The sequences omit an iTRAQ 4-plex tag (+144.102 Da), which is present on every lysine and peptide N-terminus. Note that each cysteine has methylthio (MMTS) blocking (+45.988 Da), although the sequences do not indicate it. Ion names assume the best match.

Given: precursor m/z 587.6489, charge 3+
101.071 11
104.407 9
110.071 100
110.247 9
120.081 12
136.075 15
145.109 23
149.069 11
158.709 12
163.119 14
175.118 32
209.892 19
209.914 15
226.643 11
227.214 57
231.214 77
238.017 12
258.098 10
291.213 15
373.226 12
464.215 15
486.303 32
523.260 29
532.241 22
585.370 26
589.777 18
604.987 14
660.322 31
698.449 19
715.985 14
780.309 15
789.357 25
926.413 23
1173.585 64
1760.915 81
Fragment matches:
175.118: y1
523.260: y5
660.322: y6
789.357: y7
926.413: y8
532.241: y9(2+)
373.226: b2
486.303: b3
585.370: b4
698.449: b5
1760.915: p
110.071: immonium H
136.075: immonium Y
145.109: intact tag
Top hit: DLLVLHHEHYAGGR
Probability: 99%
Could also be: n/a
Chemical formula: C76[13C]3H121N24[15N]O21; Theoretical neutral mass: 1759.9240 Da; Precursor mass error: +0.5 ppm; Backbone bonds with an ion: 9 of 13; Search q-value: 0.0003; Precursor neutral mass: 1759.925 Da; Stretches of unproven order: D1-L2, Y10-G13

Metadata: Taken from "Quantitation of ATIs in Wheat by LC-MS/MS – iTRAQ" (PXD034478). Organisms in this study: Triticum aestivum and Triticum turgidum subsp. durum. Sample conditions: material: wholemeal flour (grain); extract: total extractable protein (50% 1-propanol, Tris-HCl, DTT), tryptic peptides; itraq mix: control cultivar (114, 116) and ATI-silenced line (115, 117). Cleavage enzyme: trypsin. Measurements were performed with Q Exactive HF as the instrument.